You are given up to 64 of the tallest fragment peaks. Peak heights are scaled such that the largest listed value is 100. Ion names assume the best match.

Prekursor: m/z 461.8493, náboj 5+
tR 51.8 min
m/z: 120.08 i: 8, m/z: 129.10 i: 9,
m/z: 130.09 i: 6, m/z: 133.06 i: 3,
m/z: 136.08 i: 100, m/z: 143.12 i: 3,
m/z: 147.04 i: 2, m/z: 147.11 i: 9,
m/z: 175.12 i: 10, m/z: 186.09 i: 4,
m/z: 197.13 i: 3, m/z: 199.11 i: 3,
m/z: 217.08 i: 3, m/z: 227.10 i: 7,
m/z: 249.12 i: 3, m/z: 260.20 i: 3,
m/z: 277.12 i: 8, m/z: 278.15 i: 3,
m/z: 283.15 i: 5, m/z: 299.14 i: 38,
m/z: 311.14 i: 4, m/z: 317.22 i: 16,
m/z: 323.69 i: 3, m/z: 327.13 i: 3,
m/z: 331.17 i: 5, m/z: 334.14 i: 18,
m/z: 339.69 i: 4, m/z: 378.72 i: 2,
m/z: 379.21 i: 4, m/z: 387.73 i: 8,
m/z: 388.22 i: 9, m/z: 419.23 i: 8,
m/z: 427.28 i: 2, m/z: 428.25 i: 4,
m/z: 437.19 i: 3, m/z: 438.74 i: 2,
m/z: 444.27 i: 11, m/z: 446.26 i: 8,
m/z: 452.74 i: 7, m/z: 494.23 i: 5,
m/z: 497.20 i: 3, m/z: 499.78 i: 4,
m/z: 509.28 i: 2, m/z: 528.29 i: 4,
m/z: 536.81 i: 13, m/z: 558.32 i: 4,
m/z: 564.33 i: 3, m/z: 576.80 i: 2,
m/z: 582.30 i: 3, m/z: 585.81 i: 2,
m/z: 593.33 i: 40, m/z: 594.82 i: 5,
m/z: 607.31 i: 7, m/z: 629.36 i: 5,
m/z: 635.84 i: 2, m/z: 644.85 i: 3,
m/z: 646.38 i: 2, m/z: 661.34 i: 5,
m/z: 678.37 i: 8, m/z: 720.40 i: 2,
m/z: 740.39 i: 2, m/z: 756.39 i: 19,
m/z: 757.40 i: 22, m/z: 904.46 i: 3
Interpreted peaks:
536.81 → y9(2+)
444.27 → y7(2+)
175.12 → y1
388.22 → b7(2+)
678.37 → b6
387.73 → y6(2+)
452.74 → b8(2+)
661.34 → b6-NH3
331.17 → b6-NH3(2+)
629.36 → y5-NH3
379.21 → b7-H2O(2+)
558.32 → y4-NH3
499.78 → y8-NH3(2+)
339.69 → b6(2+)
528.29 → y9-NH3(2+)
904.46 → b8
323.69 → y5(2+)
644.85 → y11(2+)
437.19 → internal HNAN
564.33 → b5
646.38 → y5
509.28 → b9(2+)
427.28 → y3-NH3
585.81 → y10-NH3(2+)
635.84 → y11-H2O(2+)
Peptide: KIHNANPELTDGQIQAMLRR (confidence 99%)
Modified residues: none
Monoisotopic mass: 2304.2121 Da
Error: -0.9 ppm
Backbone bonds with an ion: 10 of 19
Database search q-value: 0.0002
Source protein: Acetyl-CoA carboxylase 1 (ACACA, Q13085)
Protein positions: 2231-2250
Protein's organism: Homo sapiens
Neutral mass: 2304.210 Da
Residues whose order the peaks leave open: K1-A5, T10-D11, G12-Q13, A16-R19

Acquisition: The sample material stems from Homo sapiens. Sample conditions: strain: HEK293T; material: cells; genotype: SFB tag knock-in at endogenous RIF1 N-terminus; treatment: bait: SFB-RIF1; extract: soluble fraction, tandem affinity purification. The digestion used trypsin. The fragmentation method was HCD, and the measurements were made on Q Exactive HF.